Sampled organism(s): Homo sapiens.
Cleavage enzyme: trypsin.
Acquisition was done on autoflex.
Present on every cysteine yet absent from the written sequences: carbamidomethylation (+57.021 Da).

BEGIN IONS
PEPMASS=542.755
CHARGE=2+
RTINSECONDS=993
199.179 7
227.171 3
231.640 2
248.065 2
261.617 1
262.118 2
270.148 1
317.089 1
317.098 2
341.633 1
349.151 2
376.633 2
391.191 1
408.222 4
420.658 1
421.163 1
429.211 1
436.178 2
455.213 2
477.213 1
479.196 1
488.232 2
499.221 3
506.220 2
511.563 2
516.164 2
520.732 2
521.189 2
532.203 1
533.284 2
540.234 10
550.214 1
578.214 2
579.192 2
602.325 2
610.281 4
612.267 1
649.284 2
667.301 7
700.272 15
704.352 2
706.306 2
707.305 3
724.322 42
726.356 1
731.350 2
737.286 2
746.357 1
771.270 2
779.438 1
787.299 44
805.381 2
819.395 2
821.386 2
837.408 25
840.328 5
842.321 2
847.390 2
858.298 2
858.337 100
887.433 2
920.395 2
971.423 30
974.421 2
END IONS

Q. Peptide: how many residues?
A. The peptide has 9 residues.

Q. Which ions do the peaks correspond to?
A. y4 at 540.23 | y5 +C at 700.27 | y6 +S at 787.30 | y7 +A at 858.34 | y8 +L at 971.42 | b2 +IL at 227.17 | y3-NH3 at 436.18 | y4-H2O++ at 261.62 | y5-H2O++ at 341.63 | y7-H2O at 840.33 | y7-H2O++ at 420.66 | y7-NH3++ at 421.16 | y8-H2O++ at 477.21 | a2 at 199.18

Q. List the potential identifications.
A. ILASCSYDR
Reliability: 99%

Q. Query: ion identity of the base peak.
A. It is y7 at m/z 858.337: the last 7 residues (ASCSYDR), charge 1+.